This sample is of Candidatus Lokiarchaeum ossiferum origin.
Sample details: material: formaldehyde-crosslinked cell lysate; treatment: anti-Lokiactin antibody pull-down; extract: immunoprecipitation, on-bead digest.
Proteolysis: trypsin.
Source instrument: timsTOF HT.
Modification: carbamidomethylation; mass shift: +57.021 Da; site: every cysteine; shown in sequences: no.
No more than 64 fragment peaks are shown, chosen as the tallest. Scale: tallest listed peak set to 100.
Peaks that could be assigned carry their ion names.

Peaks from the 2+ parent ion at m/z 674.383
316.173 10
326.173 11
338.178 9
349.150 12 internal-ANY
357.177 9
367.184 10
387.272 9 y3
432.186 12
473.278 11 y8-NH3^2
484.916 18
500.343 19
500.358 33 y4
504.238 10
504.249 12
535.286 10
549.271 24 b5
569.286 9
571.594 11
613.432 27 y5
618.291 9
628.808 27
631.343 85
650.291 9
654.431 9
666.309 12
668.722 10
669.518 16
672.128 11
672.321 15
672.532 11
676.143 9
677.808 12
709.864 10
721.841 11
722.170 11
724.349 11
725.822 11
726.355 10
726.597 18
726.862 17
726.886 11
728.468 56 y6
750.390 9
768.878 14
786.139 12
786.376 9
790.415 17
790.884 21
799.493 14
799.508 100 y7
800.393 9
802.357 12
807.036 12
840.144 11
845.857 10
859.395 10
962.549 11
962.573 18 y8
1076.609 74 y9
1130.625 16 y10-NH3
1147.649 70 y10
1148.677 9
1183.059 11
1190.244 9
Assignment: TVANYADIIVIR
Match confidence: high
PTMs: none | Monoisotopic mass: 1346.7558 Da | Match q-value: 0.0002 | Protein match: Aspartate carbamoyltransferase (pyrB, A0ABY6HQW9) | Taxon: Candidatus Lokiarchaeum | Measured neutral mass: 1346.751 Da